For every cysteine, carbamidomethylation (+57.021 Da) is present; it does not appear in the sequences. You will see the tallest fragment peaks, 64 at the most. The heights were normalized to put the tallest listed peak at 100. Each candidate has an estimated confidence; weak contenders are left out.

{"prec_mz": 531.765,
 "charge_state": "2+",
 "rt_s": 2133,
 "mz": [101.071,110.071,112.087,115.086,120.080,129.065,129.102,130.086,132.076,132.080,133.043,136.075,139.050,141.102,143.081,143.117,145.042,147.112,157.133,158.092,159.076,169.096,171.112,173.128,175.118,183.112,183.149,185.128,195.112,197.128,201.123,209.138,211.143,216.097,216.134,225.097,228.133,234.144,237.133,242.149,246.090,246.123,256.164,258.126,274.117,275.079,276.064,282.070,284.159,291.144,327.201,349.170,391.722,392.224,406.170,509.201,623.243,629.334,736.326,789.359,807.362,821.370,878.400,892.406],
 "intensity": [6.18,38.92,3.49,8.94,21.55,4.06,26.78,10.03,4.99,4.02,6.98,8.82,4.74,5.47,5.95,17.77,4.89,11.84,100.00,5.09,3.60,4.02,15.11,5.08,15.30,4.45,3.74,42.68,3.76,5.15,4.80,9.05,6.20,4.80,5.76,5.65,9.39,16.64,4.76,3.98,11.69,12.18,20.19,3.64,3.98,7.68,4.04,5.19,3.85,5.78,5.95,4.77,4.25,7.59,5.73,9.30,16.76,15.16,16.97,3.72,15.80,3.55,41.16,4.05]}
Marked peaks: 147.112 = y(1) +K | 234.144 = y(2) +S | 349.170 = y(3) +D | 509.201 = y(4) +C | 623.243 = y(5) +N | 736.326 = y(6) +L | 807.362 = y(7) +A | 878.400 = y(8) +A | 185.128 = b(2) +AI | 256.164 = b(3) +A | 327.201 = b(4) +A | 129.102 = y(1)-H2O | 130.086 = y(1)-NH3 | 216.134 = y(2)-H2O | 789.359 = y(7)-H2O | 157.133 = a(2) | 115.086 = internal AA-CO | 143.081 = internal AA | 228.133 = internal LN | 275.079 = internal NC | 276.064 = internal CD | 133.043 = C(cam) immonium
Leading candidate: AIAALNCDSK
Confidence: 99%
Mods: only the fixed ones
Theoretical neutral mass: 1061.5175 Da
Bond coverage: 8 of 9
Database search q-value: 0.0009
Species: Brugia malayi
Termini: one end was not made by the enzyme

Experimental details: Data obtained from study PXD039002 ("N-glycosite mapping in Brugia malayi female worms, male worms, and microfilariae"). Sample source (organism): Brugia malayi. Sample conditions: material: microfilariae; time: microfilariae; treatment: PNGase F deglycosylation in 18O water; extract: total tryptic peptides (no enrichment). Peptides were generated by digestion with trypsin. The mass spectrometer used was Q Exactive, with HCD as the fragmentation method.